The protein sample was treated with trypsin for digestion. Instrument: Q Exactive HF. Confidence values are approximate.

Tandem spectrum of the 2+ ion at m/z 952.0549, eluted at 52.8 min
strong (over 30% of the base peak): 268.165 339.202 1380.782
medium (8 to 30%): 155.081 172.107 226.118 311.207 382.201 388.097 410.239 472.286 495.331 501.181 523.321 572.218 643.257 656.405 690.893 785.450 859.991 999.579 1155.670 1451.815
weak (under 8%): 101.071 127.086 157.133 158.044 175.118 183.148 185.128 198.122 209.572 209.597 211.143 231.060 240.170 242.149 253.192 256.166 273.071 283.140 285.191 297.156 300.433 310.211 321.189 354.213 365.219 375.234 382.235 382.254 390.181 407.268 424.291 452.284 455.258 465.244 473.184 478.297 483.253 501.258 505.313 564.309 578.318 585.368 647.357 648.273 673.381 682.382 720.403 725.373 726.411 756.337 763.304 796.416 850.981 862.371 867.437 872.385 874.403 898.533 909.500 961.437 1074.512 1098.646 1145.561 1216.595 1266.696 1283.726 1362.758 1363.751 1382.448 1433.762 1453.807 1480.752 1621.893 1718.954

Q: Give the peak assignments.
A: y1 +R = 175.118, y3 +SI = 375.234, y4 +P = 472.286, y5 +L = 585.368, y6 +A = 656.405, y7 +E = 785.450, y8 +I = 898.533, y9 +T = 999.579, y10 +V = 1098.646, y11 +G = 1155.670, y12 +Q = 1283.726, y13 +P = 1380.782, y13^2+ = 690.893, y14 +A = 1451.815, y14^2+ = 726.411, y17^2+ +PGL = 859.991, b2 +AL = 185.128, b4 +PG = 339.202, b5 +L = 452.284, b6 +A = 523.321, y4-NH3 = 455.258, y12-NH3 = 1266.696, y13-H2O = 1362.758, y13-NH3 = 1363.751, y13-NH3^2+ = 682.382, y17-H2O^2+ = 850.981, b4-H2O = 321.189, b6-H2O = 505.313, a2 = 157.133, a4 = 311.207, a5 = 424.291, internal PG-CO = 127.086, internal PG = 155.081, internal LP-CO = 183.148, internal PQ-CO = 198.122, internal LP = 211.143, internal PQ = 226.118, internal GLA = 242.149, internal LPG = 268.165, internal PQG = 283.140, internal APQ = 297.156, internal LAPQ = 410.239, internal PQGVT = 483.253, internal PGLAPQ = 564.309, imm. Q = 101.071

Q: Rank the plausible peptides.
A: ALPGLAPQGVTIEALPSIR, almost certain, 99%